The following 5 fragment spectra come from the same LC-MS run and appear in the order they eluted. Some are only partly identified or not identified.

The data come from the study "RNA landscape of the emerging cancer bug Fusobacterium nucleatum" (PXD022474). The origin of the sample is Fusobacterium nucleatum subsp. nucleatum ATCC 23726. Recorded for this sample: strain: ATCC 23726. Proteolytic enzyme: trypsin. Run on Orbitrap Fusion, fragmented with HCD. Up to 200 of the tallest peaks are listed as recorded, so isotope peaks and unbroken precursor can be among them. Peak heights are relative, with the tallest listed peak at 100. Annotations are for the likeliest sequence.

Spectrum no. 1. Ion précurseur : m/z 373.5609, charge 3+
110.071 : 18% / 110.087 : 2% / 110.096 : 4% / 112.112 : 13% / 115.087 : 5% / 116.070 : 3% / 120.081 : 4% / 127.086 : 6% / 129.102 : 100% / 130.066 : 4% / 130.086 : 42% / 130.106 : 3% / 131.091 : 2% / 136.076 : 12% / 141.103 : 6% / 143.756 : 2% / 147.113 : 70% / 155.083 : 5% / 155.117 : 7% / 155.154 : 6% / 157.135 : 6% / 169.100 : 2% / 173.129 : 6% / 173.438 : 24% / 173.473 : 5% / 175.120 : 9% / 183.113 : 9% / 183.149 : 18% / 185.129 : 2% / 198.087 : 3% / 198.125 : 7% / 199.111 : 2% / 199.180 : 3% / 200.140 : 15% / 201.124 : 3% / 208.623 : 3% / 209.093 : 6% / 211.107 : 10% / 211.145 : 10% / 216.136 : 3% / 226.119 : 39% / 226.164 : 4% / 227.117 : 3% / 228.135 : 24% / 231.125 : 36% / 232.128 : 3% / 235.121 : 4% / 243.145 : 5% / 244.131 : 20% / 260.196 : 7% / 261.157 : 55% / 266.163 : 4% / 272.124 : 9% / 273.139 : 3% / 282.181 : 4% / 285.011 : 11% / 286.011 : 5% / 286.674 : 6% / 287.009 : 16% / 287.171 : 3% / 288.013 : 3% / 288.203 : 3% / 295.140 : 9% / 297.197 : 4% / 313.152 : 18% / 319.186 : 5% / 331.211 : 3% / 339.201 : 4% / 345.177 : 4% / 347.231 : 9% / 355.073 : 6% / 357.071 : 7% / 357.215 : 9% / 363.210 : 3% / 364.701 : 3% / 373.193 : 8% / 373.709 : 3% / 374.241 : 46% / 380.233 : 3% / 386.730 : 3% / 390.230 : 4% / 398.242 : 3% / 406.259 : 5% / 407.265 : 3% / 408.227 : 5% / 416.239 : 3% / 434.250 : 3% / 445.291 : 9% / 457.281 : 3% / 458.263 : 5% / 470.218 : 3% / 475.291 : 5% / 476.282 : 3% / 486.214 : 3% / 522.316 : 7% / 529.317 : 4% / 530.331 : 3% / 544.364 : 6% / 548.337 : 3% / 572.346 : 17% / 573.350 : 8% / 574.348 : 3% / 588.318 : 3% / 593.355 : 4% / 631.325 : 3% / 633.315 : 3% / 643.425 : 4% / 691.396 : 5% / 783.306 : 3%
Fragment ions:
147.113 y_1+
260.196 y_2+
347.231 y_3+
475.291 y_4+
572.346 y_5+
286.674 y_5++
211.145 b_2+
282.181 b_3+
386.730 b_7++
129.102 y_1-H2O+
130.086 y_1-NH3+
457.281 y_4-H2O+
458.263 y_4-NH3+
691.396 y_6-H2O+
529.317 b_5-H2O+
112.112 a_1+
183.149 a_2+
295.140 internal PQS-H2O
313.152 internal PQS
434.250 internal AKHP
110.071 imm(H)
130.106 y_1-H2O+ M+1
131.091 y_1-NH3+ M+1
573.350 y_5+ M+1
574.348 y_5+ M+2
Possible identities:
- (+26)-LAAKHPQSIK - very likely

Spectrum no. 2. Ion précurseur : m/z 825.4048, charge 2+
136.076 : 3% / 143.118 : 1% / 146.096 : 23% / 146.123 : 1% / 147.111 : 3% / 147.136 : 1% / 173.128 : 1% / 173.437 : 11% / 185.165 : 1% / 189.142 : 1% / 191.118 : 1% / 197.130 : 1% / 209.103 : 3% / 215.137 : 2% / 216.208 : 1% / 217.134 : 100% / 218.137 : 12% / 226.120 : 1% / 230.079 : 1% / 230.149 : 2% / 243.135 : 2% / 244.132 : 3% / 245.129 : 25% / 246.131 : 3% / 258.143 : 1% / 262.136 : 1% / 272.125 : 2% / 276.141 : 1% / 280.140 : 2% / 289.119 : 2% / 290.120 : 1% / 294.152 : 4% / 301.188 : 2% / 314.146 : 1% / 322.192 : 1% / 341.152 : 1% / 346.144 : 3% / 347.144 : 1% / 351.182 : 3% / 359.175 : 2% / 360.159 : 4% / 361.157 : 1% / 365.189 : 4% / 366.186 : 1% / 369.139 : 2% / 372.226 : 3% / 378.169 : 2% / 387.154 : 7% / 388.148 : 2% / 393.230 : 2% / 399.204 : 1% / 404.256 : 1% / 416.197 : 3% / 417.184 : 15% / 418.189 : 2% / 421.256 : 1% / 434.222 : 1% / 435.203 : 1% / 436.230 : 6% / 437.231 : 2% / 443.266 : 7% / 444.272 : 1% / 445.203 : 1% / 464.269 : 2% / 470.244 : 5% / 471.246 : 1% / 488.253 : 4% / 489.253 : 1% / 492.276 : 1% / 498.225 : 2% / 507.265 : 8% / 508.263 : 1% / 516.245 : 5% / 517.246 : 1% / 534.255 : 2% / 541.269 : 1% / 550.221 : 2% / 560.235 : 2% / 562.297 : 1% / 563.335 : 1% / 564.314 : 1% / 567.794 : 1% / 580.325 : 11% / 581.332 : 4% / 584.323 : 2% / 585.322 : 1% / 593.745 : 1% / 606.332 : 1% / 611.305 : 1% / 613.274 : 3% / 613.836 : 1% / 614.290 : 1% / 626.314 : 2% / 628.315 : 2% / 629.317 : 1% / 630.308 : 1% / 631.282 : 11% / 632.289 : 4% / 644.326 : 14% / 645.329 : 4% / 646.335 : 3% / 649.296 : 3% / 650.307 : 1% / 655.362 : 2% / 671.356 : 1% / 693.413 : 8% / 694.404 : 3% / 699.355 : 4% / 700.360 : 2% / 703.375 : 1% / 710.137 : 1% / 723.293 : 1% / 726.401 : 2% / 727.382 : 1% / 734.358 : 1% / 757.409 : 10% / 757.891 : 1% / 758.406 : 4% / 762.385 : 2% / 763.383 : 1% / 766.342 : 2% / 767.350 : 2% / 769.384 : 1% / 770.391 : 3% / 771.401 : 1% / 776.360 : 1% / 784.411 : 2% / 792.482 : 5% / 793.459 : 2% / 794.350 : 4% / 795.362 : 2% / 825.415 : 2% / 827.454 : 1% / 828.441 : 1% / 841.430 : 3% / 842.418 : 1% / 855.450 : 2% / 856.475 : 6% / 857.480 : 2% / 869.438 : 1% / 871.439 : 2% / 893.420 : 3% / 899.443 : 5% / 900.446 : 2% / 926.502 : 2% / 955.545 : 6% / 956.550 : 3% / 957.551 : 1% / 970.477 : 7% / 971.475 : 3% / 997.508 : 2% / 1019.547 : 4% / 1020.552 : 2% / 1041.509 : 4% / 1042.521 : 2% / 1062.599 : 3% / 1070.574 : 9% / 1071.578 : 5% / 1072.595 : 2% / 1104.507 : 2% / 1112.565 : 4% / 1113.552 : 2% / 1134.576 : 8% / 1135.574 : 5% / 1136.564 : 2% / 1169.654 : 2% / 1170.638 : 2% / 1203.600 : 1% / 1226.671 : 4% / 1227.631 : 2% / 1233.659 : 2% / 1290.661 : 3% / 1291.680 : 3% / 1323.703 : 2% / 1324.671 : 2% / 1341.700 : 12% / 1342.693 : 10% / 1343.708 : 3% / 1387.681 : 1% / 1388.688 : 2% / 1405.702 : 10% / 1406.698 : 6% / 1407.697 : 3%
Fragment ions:
147.111 y_1+
294.152 y_2+
365.189 y_3+
436.230 y_4+
507.265 y_5+
644.326 y_6+
757.409 y_7+
856.475 y_8+
1019.547 y_9+
1134.576 y_10+
567.794 y_10++
1233.659 y_11+
1290.661 y_12+
1405.702 y_13+
245.129 b_2+
360.159 b_3+
417.184 b_4+
516.245 b_5+
631.282 b_6+
794.350 b_7+
893.420 b_8+
276.141 y_2-H2O+
372.226 y_4-CH4SO+
443.266 y_5-CH4SO+
580.325 y_6-CH4SO+
693.413 y_7-CH4SO+
792.482 y_8-CH4SO+
955.545 y_9-CH4SO+
1070.574 y_10-CH4SO+
1226.671 y_12-CH4SO+
1341.700 y_13-CH4SO+
1387.681 y_13-H2O+
1388.688 y_13-NH3+
613.274 b_6-H2O+
217.134 a_2+
488.253 a_5+
825.415 parent++
272.125 internal DGV
290.120 internal AAM(ox)
322.192 internal IHA
351.182 internal HAAA
361.157 internal AAAM(ox)
378.169 internal VDY
387.154 internal DGVD
393.230 internal IHAA
136.076 imm(Y)
218.137 a_2+ M+1
246.131 b_2+ M+1
418.189 b_4+ M+1
437.231 y_4+ M+1
444.272 y_5-CH4SO+ M+1
489.253 a_5+ M+1
517.246 b_5+ M+1
581.332 y_6-CH4SO+ M+1
632.289 b_6+ M+1
645.329 y_6+ M+1
646.335 y_6+ M+2
758.406 y_7+ M+1
857.480 y_8+ M+1
956.550 y_9-CH4SO+ M+1
957.551 y_9-CH4SO+ M+2
1020.552 y_9+ M+1
1071.578 y_10-CH4SO+ M+1
1135.574 y_10+ M+1
1342.693 y_13-CH4SO+ M+1
1406.698 y_13+ M+1
1407.697 y_13+ M+2
Possible identities:
- (+26)-AFDGVDYVIHAAAM(ox)K - very likely

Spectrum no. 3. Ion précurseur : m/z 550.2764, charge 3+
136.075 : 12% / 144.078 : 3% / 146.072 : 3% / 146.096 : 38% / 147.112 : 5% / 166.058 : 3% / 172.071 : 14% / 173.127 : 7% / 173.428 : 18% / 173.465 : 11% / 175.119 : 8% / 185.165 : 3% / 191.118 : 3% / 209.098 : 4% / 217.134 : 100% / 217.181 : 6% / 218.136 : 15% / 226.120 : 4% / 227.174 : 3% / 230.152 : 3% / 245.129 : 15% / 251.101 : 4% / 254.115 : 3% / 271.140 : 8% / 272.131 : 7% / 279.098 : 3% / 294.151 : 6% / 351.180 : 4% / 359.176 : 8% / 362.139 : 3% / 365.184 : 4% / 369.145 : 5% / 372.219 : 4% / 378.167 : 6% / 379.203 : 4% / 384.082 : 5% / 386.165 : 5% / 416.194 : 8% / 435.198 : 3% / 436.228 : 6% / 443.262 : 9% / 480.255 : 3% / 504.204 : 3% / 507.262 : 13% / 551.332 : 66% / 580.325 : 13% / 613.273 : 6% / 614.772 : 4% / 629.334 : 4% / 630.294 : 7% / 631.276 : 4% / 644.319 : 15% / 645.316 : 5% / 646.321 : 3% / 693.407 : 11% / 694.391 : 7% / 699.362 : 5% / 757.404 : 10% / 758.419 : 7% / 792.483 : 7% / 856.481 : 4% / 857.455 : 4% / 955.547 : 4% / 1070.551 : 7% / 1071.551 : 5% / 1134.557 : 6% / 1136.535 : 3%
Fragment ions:
147.112 y_1+
294.151 y_2+
365.184 y_3+
436.228 y_4+
507.262 y_5+
644.319 y_6+
757.404 y_7+
379.203 y_7++
856.481 y_8+
1134.557 y_10+
245.129 b_2+
359.176 b_3+
416.194 b_4+
630.294 b_6+
230.152 y_2-CH4SO+
443.262 y_5-CH4SO+
580.325 y_6-CH4SO+
693.407 y_7-CH4SO+
613.273 b_6-NH3+
217.134 a_2+
144.078 internal NG-CO
172.071 internal NG
251.101 internal DY-CO
271.140 internal NGV
279.098 internal DY
351.180 internal HAAA
378.167 internal VDY
386.165 internal NGVD
136.075 imm(Y)
218.136 a_2+ M+1
645.316 y_6+ M+1
646.321 y_6+ M+2
Possible identities:
- (+26)-AFNGVDYVIHAAAM(ox)K - very likely

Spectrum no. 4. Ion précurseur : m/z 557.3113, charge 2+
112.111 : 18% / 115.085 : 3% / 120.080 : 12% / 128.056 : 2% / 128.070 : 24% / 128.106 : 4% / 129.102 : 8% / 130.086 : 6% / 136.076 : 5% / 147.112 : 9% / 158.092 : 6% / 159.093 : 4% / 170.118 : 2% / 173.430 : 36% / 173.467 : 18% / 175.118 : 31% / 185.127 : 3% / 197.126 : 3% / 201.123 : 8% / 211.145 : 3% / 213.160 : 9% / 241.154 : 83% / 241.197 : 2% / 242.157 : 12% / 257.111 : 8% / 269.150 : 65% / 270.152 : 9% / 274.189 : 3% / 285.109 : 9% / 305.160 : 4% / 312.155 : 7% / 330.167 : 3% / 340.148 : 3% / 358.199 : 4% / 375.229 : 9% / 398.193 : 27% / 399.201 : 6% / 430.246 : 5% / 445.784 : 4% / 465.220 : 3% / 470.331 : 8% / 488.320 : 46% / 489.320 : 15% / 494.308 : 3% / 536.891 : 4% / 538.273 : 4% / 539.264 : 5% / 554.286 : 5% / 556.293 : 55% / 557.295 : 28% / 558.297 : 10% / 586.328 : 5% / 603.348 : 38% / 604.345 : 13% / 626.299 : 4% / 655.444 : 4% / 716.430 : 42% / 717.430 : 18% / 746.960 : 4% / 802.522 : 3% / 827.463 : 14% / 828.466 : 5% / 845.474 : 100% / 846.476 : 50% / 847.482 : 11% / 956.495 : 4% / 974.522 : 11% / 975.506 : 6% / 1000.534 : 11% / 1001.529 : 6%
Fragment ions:
175.118 y_1+
274.189 y_2+
375.229 y_3+
488.320 y_4+
603.348 y_5+
716.430 y_6+
845.474 y_7+
974.522 y_8+
269.150 b_2+
398.193 b_3+
626.299 b_5+
158.092 y_1-NH3+
586.328 y_5-NH3+
827.463 y_7-H2O+
956.495 y_8-H2O+
112.111 a_1+
241.154 a_2+
201.123 internal TV
312.155 internal DLT-H2O
330.167 internal DLT
242.157 a_2+ M+1
270.152 b_2+ M+1
489.320 y_4+ M+1
717.430 y_6+ M+1
828.466 y_7-H2O+ M+1
846.476 y_7+ M+1
847.482 y_7+ M+2
Possible identities:
- (+26)-IEELDLTVR - likely

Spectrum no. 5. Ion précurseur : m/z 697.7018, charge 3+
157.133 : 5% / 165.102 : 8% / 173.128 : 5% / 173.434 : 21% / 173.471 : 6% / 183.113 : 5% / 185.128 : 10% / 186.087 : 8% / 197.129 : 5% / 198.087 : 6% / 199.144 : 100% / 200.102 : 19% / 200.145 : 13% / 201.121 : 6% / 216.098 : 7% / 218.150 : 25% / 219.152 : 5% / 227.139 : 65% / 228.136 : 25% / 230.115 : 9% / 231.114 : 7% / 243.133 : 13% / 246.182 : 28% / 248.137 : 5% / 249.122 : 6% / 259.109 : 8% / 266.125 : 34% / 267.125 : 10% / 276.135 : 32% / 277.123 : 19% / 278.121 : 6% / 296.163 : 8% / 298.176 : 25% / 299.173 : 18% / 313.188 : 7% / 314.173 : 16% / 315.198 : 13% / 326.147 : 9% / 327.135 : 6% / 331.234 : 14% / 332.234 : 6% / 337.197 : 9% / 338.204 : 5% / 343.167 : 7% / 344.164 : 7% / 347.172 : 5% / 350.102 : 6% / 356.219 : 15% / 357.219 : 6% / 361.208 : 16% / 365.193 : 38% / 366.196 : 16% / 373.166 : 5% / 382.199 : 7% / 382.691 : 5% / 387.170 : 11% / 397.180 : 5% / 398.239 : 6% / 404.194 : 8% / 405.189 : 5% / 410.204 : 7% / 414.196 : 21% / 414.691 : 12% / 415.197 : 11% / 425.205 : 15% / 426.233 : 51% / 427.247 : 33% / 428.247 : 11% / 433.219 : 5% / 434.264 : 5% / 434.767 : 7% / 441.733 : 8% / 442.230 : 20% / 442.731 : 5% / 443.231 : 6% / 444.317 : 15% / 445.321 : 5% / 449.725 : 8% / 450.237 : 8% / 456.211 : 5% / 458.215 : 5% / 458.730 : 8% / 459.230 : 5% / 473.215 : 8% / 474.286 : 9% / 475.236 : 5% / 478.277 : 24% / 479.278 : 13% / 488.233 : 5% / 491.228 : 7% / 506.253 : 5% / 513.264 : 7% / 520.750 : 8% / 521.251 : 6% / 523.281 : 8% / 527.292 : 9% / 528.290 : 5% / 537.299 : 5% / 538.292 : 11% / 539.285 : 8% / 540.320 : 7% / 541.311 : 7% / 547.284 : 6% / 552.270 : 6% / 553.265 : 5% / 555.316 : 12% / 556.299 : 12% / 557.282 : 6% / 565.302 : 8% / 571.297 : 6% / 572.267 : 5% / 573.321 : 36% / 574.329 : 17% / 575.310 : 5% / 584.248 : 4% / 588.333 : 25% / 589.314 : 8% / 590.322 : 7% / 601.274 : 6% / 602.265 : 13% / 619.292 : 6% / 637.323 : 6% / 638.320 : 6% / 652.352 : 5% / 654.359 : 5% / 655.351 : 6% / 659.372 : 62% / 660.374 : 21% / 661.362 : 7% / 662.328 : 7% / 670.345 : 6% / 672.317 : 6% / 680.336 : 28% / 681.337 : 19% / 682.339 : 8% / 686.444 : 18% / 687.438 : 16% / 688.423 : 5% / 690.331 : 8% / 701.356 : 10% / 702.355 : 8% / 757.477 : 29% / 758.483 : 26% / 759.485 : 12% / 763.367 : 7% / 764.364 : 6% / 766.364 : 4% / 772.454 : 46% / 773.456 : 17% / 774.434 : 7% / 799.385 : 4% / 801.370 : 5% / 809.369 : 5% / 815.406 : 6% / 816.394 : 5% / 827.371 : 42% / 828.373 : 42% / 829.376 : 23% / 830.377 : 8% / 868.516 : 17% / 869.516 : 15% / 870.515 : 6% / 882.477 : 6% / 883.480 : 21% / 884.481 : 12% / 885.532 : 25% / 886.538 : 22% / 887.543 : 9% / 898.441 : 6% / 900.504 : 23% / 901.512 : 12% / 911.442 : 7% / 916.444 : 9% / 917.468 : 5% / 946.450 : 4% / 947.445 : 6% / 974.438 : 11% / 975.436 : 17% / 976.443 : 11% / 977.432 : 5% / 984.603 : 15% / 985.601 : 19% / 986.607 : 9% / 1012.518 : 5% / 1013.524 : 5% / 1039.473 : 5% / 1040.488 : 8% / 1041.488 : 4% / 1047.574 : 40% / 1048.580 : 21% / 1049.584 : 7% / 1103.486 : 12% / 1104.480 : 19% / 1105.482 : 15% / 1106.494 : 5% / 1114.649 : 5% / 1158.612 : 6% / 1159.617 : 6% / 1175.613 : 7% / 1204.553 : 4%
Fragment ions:
246.182 y_2+
361.208 y_3+
474.286 y_4+
588.333 y_5+
659.372 y_6+
772.454 y_7+
900.504 y_8+
1047.574 y_9+
227.139 b_2+
298.176 b_3+
426.233 b_4+
701.356 b_6+
815.406 b_7+
916.444 b_8+
571.297 y_5-NH3+
883.480 y_8-NH3+
1158.612 y_10-NH3+
898.441 b_8-H2O+
199.144 a_2+
398.239 a_4+
299.173 internal IAN
313.188 internal LAQ
347.172 internal AQF
404.194 internal QFQ
414.196 internal ANLD
442.230 internal NLDV
200.145 a_2+ M+1
415.197 internal ANLD M+1
443.231 internal NLDV M+1
660.374 y_6+ M+1
702.355 b_6+ M+1
773.456 y_7+ M+1
884.481 y_8-NH3+ M+1
901.512 y_8+ M+1
1048.580 y_9+ M+1
1049.584 y_9+ M+2
1159.617 y_10-NH3+ M+1
Possible identities:
- (+26)-SLAQFQNTQFQIANLDVK - very likely